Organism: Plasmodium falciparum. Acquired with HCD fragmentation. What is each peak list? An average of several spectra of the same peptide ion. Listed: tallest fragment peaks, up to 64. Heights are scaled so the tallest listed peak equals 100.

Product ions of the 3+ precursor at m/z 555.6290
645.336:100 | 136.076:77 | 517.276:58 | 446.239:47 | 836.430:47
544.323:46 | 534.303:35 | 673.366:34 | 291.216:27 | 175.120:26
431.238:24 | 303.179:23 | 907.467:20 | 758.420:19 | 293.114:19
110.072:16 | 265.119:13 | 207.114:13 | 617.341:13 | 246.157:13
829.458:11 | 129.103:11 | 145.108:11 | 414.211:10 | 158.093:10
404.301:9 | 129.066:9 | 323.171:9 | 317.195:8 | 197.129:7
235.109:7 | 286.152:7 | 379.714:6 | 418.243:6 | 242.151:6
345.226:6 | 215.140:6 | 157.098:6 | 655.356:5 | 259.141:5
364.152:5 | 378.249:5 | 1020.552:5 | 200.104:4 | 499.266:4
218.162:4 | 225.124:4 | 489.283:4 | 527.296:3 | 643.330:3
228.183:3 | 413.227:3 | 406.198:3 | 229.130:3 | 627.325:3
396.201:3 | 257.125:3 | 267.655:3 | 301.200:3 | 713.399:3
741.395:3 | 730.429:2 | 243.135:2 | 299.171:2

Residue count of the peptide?
It contains 14 residues.

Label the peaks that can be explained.
mz,ion
129.07,int(GA)
136.08,imm Y
145.11,cleaved tag
158.09,y1-NH3
175.12,y1
200.10,int(AQ)
207.11,int(AY-CO)
215.14,int(EL-CO)
218.16,a1
225.12,int(EL-H2O)
229.13,y2-NH3
235.11,int(AY)
242.15,int(QL)
243.14,int(EL)
246.16,b1
257.13,int(QGA)
265.12,int(YE-CO)
286.15,y3-NH3
293.11,int(YE)
299.17,int(LQG)
303.18,y3
317.20,b2
364.15,int(AYE)
406.20,int(YEL)
413.23,y4-H2O
414.21,y4-NH3
418.24,a3
431.24,y4
446.24,b3
489.28,a4
499.27,b4-H2O
517.28,b4
527.30,y5-NH3
544.32,y5
617.34,a5
627.33,b5-H2O
645.34,b5
655.36,y6-H2O
673.37,y6
730.43,a6
741.40,b6-NH3
758.42,b6
829.46,b7
836.43,y7
907.47,y8
1020.55,y9

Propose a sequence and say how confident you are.
[+144.1021]-TAEAQLAYELQGAR (firm, 99%)

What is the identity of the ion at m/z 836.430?
Ion y7 is the peak at m/z 836.430: the last 7 residues (YELQGAR), charge 1+.